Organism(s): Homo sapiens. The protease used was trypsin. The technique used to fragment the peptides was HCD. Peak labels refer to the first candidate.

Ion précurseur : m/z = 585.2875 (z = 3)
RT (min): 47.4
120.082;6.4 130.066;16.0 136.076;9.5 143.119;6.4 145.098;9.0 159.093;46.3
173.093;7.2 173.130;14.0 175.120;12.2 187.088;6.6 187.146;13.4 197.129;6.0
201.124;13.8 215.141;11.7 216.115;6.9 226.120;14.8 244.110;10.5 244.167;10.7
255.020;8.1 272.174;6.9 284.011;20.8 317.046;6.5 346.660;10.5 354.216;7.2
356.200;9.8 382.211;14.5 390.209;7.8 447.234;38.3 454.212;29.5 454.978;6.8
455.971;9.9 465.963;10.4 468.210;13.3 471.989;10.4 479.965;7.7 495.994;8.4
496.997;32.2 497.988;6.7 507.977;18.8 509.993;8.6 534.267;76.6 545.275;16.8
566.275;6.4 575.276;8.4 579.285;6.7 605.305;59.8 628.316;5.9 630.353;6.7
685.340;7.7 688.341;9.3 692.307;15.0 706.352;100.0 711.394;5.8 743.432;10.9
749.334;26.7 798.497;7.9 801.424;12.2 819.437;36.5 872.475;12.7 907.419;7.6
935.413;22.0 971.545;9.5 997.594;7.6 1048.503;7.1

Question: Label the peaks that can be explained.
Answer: 175.120 y(1) +R, 390.209 y(4) +SGA, 447.234 y(5) +G, 534.267 y(6) +S, 605.305 y(7) +A, 706.352 y(8) +T, 819.437 y(9) +L, 226.120 b(2) +PQ, 382.211 b(4) +GV, 545.275 b(5) +Y, 692.307 b(6) +M(+15.99), 749.334 b(7) +G, 935.413 b(8) +W, 1048.503 b(9) +L, 688.341 y(8)-H2O, 801.424 y(9)-H2O, 628.316 b(6)-CH4SO, 685.340 b(7)-CH4SO, 354.216 a(4), 907.419 a(8), 579.285 parent-H2O+++, 145.098 int. TA-CO, 173.093 int. TA, 187.146 int. LT-CO, 197.129 int. LT-H2O, 215.141 int. LT, 216.115 int. GW-CO, 244.110 int. GW, 136.076 imm. Y, 159.093 imm. W

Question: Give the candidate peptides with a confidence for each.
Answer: PQGVYM(+15.99)GWLTASGSGAR (almost certain)

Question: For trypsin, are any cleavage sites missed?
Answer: No.

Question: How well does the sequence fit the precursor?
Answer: Taking 585.2824 as the calculated m/z, the error equals +8.7 ppm.

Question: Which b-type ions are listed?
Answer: b2, b4, b5, b6, b7, b8 and b9.